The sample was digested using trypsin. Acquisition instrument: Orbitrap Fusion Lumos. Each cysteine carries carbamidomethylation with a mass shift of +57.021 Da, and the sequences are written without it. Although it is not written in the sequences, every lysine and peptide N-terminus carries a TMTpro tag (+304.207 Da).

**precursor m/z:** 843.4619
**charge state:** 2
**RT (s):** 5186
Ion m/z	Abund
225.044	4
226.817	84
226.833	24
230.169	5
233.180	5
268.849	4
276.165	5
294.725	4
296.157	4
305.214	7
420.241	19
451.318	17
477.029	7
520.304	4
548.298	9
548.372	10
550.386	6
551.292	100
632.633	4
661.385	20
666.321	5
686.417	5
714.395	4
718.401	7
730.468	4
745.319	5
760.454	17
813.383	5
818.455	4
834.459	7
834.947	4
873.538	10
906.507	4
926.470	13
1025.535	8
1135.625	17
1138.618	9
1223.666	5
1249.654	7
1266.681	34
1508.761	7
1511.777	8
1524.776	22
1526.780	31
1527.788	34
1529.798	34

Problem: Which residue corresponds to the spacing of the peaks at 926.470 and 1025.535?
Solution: Subtraction gives 99.065, which matches the residue mass of valine (V) (99.068).

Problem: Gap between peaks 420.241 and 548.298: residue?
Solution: The peaks are 128.057 apart, matching glutamine (Q) with residue mass 128.059.

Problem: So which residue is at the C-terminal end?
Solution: Arginine, i.e. R.

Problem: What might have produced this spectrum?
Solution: DQLVLFDFGATR (99%)

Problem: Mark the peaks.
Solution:
y2: 276.165
intact tag: 305.214
b1: 420.241
a2: 520.304
b2: 548.298
y5: 551.292
b3: 661.385
y6: 666.321
b4: 760.454
y7: 813.383
precursor-H2O^2: 834.459
precursor-NH3^2: 834.947
b5: 873.538
y8: 926.470
y9: 1025.535
b7: 1135.625
y10: 1138.618
y11-NH3: 1249.654
y11: 1266.681
b11: 1511.777

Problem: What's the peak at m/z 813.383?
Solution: That's y7 at m/z 813.383, in other words the last 7 residues (FDFGATR), charge 1+.

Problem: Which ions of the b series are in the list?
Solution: b1, b2, b3, b4, b5, b7 and b11.